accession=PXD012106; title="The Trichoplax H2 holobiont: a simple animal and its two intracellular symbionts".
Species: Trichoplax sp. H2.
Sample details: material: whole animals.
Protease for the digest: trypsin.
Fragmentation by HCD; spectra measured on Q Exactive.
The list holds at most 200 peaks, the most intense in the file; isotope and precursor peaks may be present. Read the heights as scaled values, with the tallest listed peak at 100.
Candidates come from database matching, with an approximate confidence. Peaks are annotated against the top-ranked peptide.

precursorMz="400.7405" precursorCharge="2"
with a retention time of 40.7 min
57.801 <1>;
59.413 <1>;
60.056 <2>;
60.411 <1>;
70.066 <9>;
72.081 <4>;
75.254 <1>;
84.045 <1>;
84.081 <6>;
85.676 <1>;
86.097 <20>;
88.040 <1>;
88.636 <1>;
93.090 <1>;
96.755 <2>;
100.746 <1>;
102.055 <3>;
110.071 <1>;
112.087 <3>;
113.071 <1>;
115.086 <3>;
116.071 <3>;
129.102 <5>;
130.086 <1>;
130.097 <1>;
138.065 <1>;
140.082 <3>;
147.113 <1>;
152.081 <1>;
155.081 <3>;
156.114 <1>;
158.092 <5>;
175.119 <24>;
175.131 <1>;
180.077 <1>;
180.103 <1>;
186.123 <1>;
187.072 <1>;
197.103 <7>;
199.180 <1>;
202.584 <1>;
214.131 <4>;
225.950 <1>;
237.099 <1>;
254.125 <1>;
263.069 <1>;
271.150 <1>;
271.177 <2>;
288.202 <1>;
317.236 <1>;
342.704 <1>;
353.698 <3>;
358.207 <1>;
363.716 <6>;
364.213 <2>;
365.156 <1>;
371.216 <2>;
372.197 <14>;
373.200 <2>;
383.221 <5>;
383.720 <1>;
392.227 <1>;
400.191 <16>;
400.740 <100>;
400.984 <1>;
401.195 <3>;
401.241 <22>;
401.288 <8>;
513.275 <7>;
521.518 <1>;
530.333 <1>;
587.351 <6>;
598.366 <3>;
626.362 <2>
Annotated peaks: immonium E-H2O 84.045, immonium L/I 86.097, immonium E 102.055, immonium R-NH3 112.087, y_1-NH3 158.092, y_1 175.119, int GE 187.072, b_2-NH3 197.103, b_2 214.131, b_3-NH3 254.125, b_3 271.150, y_2-NH3 271.177, y_2 288.202, y_6-NH3++ 363.716, prec-NH3++ 392.227, prec++ 400.740, prec++ isotope 401.241, b_5 513.275, y_4 530.333, y_5 587.351, a_6 598.366, b_6 626.362
Assignment: GRGEIIR [90%]
Modifications: none
Molecular formula: C33H61N13O10
Calculated mass: 799.4664 Da
Measured neutral mass: 799.466 Da
Residues whose order the peaks leave open: G1-R2, E4-I5